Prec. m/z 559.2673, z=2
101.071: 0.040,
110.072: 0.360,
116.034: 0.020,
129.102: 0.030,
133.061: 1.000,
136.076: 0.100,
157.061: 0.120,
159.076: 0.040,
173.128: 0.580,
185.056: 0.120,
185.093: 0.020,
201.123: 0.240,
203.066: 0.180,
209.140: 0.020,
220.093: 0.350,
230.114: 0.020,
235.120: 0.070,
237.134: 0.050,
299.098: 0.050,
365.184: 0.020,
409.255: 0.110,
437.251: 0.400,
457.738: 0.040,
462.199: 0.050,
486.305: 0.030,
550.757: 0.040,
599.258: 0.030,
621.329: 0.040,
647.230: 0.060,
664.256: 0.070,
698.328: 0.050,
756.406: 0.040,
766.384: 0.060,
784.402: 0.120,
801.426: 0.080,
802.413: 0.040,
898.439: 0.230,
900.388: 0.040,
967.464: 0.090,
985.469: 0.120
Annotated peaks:
133.061: y1
173.128: a2
437.251: b4
110.072: immonium H
220.093: y2
201.123: b2
898.439: b8
203.066: y2-NH3
784.402: b7
985.469: b9
409.255: a4
136.076: immonium Y
967.464: b9-H2O
235.120: HP internal
664.256: y6-NH3
766.384: b7-H2O
237.134: VH internal
462.199: PSYN internal
550.757: precursor-NH3^2
621.329: b6
756.406: a7
900.388: y8-NH3
116.034: y1-NH3
185.093: PS internal
209.140: VH-CO internal
Top hit: SIVHPSYNSN
Match confidence: secure, 99%
Next best: none in contention
Explained intensity: 85%; Bonds covered: 6 of 9; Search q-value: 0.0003; Observed mass: 1116.520 Da; Specificity: one end was not made by the enzyme; Residues the ladder does not order: S1-I2, V3-H4, P5-S6

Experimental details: Sample organism: Mus musculus. Sample conditions: material: brain. Protein digestion was performed with trypsin. Measured on Q Exactive.